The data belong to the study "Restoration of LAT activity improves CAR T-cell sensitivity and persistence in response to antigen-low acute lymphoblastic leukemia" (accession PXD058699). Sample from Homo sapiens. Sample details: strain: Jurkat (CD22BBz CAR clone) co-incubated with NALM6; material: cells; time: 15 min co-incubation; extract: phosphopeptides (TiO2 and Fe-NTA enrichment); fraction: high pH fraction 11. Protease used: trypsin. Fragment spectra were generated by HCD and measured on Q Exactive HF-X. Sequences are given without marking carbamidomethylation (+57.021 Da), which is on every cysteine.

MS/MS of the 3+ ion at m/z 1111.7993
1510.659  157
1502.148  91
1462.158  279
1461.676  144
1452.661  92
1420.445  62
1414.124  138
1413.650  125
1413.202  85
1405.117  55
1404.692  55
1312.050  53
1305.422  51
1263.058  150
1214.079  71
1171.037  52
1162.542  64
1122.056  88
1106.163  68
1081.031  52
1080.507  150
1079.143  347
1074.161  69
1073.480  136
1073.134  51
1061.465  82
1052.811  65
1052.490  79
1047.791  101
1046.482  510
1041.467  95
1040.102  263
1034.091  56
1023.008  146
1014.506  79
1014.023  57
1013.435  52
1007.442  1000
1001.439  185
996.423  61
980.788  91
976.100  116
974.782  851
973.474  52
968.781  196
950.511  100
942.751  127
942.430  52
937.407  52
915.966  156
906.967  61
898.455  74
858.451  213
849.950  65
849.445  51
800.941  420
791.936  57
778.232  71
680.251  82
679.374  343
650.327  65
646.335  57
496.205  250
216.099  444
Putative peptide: SQPPGEDS(+79.97)DT(+79.97)DVDDDSRPPGRPAEVHLER 0.90
Formula: C129H203N41O59P2 | Monoisotopic mass: 3332.3620 Da | Bonds covered: 10 of 28 | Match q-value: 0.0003 | Protein match: Mediator of DNA damage checkpoint protein 1 (MDC1, Q14676) | Position in protein: 292-320 | Taxon: Homo sapiens | Order not fixed by the main ion series: S1-Q2, P3-D7, S8-D9, T10-D11, S16-R17, P18-R21, P22-R29
Identified fragments: 950.511 [y8] | 679.374 [y12++] | 800.941 [y14++] | 858.451 [y15++] | 915.966 [y16++] | 973.474 [y17++] | 1023.008 [y18++] | 1171.037 [y20++] | 1312.050 [y22++] | 1040.102 [y27+++] | 216.099 [b2] | 791.936 [y14-H2O++] | 849.445 [y15-H2O++] | 849.950 [y15-NH3++] | 906.967 [y16-H2O++] | 1014.506 [y18-NH3++] | 1122.056 [y20-H3PO4++] | 1263.058 [y22-H3PO4++] | 1510.659 [y27-H3PO4++] | 1079.143 [prec-H3PO4+++] | 496.205 [internal-PPGED]